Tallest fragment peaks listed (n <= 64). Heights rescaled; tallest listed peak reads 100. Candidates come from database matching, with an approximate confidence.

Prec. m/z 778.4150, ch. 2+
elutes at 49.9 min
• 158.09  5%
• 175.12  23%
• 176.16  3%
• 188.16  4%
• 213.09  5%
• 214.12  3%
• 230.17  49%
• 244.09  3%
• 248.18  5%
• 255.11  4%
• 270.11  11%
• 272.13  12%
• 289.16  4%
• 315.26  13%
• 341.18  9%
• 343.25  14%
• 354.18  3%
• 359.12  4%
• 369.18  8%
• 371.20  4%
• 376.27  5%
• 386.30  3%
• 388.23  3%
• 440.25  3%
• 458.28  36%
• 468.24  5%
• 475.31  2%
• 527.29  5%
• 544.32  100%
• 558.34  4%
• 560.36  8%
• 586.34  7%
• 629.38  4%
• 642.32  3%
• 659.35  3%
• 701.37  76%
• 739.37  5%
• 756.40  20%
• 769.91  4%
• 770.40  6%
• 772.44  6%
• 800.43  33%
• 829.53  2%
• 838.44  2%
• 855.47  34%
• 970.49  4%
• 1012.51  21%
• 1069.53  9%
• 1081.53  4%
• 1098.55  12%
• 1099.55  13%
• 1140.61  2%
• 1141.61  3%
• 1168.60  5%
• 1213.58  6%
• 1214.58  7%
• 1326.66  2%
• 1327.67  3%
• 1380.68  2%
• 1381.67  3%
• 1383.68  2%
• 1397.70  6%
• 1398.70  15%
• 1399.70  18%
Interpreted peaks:
544.32  y_5
701.37  b_4
230.17  tag ion
458.28  b_2
855.47  y_8
800.43  b_5
175.12  y_1
1012.51  b_7
756.40  y_7
343.25  b_1
1099.55  y_10 13C
315.26  a_1
272.13  y_2-NH3
1098.55  y_10
270.11  internal-PDG
1069.53  b_8
369.18  internal-VPDG
1214.58  y_11 13C
586.34  b_3
770.40  p-NH3²⁺ 13C
772.44  a_5
1213.58  y_11
527.29  y_5-NH3
739.37  y_7-NH3
1168.60  b_9
468.24  internal-PDGVV
158.09  y_1-NH3
213.09  internal-PD
1081.53  y_10-NH3
289.16  y_2
769.91  p-NH3²⁺
371.20  y_3-NH3
970.49  y_9
558.34  a_3
359.12  internal-DQD
214.12  internal-VN
244.09  internal-DQ
388.23  y_3
642.32  y_6-NH3
659.35  y_6
1141.61  a_9 13C
838.44  y_8-NH3
1140.61  a_9
Possible peptides:
* [TMT6plex]-LDQDVPDGVVNR (very high, 99%)
Precursor mass error: -3.2 ppm
Explained intensity: 85%
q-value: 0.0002
Order not fixed by the main ion series: none

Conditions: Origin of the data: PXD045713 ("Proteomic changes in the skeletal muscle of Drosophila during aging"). Taxonomy: Drosophila melanogaster. Experimental condition: run type: fraction series; strain: w1118; material: thorax (skeletal muscle), male; mixed conditions: age 1 week and 8 weeks; fraction: 1. Proteolysis was carried out with trypsin. The spectra come from Orbitrap Fusion, and fragmentation was by HCD.